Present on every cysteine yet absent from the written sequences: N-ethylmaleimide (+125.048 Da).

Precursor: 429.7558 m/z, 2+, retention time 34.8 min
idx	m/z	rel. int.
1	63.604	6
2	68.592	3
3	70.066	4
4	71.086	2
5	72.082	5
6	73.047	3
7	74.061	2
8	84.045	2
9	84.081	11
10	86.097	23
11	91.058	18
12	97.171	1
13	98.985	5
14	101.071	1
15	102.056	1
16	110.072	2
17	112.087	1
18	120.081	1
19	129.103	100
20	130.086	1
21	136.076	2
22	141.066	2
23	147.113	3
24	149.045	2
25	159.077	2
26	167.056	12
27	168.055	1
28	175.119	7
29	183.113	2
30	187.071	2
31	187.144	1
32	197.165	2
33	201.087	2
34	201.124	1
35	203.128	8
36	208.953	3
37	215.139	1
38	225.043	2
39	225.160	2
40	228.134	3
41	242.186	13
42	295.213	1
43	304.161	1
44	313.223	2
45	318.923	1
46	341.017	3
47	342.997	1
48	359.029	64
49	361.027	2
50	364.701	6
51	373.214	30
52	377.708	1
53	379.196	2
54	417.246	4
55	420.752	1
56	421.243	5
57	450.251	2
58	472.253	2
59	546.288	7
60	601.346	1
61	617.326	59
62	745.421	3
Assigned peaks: {"y1+": 175.119, "y2+": 304.161, "y3+": 417.246, "y4+": 546.288, "y5+": 617.326, "y6+": 745.421, "y6++": 373.214, "b2+": 242.186, "b3+": 313.223, "y6-NH3++": 364.701, "b2-NH3+": 225.160, "b3-H2O+": 295.213, "p-H2O++": 420.752, "p-NH3++": 421.243, "E-H2O immonium": 84.045, "K-NH3 immonium": 84.081, "L/I immonium": 86.097, "E immonium": 102.056, "R-NH3 immonium": 112.087}
Sequence: LKAEIER
Confidence in the match: 99%
Could also be: -
Modified residues: none
Elemental formula: C37H67N11O12
Calculated monoisotopic mass: 857.4971 Da
Error: -0.0 ppm
Matched intensity: 39%
Backbone bonds with an ion: 6 of 6
Order taken from the database: none

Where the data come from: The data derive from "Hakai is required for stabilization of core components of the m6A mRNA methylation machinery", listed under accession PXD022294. The sample analysed here came from Drosophila melanogaster. Recorded for this sample: strain: S2R+; material: cells; genotype: control knockdown (lacZ dsRNA). Cleavage enzyme: trypsin. Instrument: Q Exactive Plus (fragmentation by HCD).